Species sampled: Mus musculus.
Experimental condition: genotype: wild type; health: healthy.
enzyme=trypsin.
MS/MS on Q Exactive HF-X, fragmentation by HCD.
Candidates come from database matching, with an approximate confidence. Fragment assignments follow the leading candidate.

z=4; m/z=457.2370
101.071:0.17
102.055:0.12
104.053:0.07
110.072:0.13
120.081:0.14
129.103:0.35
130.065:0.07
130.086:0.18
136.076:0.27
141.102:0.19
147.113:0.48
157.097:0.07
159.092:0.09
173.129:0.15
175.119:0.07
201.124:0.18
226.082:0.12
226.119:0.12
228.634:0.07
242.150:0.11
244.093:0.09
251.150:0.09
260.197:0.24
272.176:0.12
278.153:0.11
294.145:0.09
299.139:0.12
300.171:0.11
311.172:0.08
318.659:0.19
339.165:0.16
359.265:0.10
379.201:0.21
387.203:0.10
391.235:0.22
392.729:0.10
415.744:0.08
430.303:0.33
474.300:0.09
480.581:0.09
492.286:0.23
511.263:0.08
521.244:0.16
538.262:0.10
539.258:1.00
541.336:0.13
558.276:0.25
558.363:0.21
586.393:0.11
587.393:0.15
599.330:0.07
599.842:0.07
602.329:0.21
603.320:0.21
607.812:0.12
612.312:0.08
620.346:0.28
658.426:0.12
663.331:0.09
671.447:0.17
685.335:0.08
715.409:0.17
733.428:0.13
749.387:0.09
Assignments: 147.113: y1; 129.103: y1-H2O; 558.276: y10++; 391.235: y3; 130.086: y1-NH3; 101.071: imm Q; 120.081: imm F; 110.072: imm H; 102.055: imm E; 607.812: y11++; 272.176: a2; 300.171: b2; 392.729: y7++; 387.203: b3; 159.092: imm W; 663.331: y12-NH3++; 480.581: y13+++; 612.312: b5; 511.263: y4-NH3; 599.330: y5
Top hit: LWSPQVSEDGKAHPFK (prob. 99%)
Calculated mass: 1824.9159 Da; Matched intensity: 30%; Backbone bonds with an ion: 8 of 15; Protein's organism: Mus musculus; Neutral mass: 1824.919 Da
Probably co-isolated: IHSSGGPLQITMK, charge 3, m/z 456.92; its peaks: 251.150: b2; 278.153: y2; 379.201: y3; 492.286: y4; 539.258: b6; 620.346: y5; 733.428: y6